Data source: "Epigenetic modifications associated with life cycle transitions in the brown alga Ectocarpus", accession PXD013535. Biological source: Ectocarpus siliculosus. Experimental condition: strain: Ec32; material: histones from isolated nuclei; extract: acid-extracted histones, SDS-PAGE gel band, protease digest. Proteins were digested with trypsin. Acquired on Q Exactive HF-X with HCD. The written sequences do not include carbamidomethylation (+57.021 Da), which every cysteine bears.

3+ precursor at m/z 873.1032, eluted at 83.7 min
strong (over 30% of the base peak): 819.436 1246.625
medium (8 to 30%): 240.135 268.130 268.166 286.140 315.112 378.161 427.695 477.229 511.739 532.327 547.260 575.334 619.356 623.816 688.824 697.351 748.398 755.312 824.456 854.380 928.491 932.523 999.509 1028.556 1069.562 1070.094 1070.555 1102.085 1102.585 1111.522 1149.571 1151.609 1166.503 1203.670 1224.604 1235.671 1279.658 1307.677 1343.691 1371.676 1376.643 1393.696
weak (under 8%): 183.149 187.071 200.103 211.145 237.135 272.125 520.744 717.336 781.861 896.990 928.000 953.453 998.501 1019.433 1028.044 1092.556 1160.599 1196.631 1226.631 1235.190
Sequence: RYSSGGM(+15.99)VVSALFPGCIAESPLFR
Conf.: 99%
Theoretical neutral mass: 2616.2829 Da
Share of listed intensity explained: 60%
Protein: protochlorophyllide reductase (POR, D8LBZ8)
Taxon: Ectocarpus siliculosus
Observed mass: 2616.288 Da
Ion assignments: {"532.327": "y4", "619.356": "y5", "748.398": "y6", "819.436": "y7", "932.523": "y8", "1092.556": "y9", "1149.571": "y10", "1246.625": "y11", "623.816": "y11^2", "1393.696": "y12", "697.351": "y12^2", "755.312": "b7", "378.161": "b7^2", "854.380": "b8", "427.695": "b8^2", "953.453": "b9", "477.229": "b9^2", "520.744": "b10^2", "1111.522": "b11", "1224.604": "b12", "1371.676": "b13", "511.739": "b10-H2O^2", "547.260": "b11-H2O^2", "1160.599": "b12-CH4SO", "1307.677": "b13-CH4SO", "183.149": "PL-CO internal", "211.145": "PL internal", "315.112": "PGC internal"}